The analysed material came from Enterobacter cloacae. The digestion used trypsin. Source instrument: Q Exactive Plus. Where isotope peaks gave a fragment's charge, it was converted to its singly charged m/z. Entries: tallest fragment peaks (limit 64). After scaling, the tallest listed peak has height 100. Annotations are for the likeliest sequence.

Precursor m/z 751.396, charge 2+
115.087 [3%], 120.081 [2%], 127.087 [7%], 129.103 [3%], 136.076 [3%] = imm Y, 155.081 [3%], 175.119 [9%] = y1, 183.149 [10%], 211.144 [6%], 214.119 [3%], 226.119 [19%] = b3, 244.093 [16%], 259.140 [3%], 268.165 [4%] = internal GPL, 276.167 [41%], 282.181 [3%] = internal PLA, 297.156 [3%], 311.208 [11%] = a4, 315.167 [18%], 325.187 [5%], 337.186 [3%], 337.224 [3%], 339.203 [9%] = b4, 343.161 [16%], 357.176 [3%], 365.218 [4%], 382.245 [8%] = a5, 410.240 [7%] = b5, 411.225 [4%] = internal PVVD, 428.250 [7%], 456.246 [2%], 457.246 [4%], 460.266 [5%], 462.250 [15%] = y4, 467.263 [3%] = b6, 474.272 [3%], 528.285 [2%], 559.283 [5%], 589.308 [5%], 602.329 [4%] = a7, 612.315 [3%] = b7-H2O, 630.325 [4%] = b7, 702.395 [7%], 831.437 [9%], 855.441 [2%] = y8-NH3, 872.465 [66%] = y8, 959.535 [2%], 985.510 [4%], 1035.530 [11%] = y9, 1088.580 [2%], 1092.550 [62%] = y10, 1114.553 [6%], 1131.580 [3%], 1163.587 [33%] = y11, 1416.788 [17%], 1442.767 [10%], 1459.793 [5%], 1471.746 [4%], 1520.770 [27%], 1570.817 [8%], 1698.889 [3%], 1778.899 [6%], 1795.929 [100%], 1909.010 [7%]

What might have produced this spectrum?
1. AGPLAGYPVVDMGVR (confident)

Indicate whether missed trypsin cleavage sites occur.
No missed sites.

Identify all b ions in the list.
b3, b4, b5, b6 and b7.

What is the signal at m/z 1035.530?
m/z 1035.530 is y9: the last 9 residues (YPVVDMGVR), charge 1+.

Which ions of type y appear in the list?
y1, y4, y8, y9, y10 and y11.